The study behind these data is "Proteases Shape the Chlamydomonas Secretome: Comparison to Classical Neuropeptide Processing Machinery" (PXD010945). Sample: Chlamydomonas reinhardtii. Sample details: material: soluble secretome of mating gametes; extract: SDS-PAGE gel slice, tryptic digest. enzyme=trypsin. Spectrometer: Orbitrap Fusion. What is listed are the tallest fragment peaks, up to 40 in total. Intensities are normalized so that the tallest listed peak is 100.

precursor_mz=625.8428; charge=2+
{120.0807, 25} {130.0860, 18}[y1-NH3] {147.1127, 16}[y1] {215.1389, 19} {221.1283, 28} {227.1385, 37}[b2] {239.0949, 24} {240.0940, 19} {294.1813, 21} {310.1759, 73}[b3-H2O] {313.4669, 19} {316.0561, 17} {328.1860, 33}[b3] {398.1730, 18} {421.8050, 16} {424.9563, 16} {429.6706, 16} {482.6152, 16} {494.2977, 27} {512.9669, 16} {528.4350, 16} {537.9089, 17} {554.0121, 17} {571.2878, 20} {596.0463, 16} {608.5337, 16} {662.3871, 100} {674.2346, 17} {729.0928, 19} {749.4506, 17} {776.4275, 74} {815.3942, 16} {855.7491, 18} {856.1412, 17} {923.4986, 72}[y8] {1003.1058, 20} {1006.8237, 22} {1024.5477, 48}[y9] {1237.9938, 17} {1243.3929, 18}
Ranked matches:
#1 (ac)-ALTM(ox)RSSSLVK (confidence 90%)
PTMs: acetylation on the N-terminus and oxidation on M4
Formula: C52H95N15O18S
Error: +0.8 ppm
Share of listed intensity explained: 28%
Observed mass: 1249.671 Da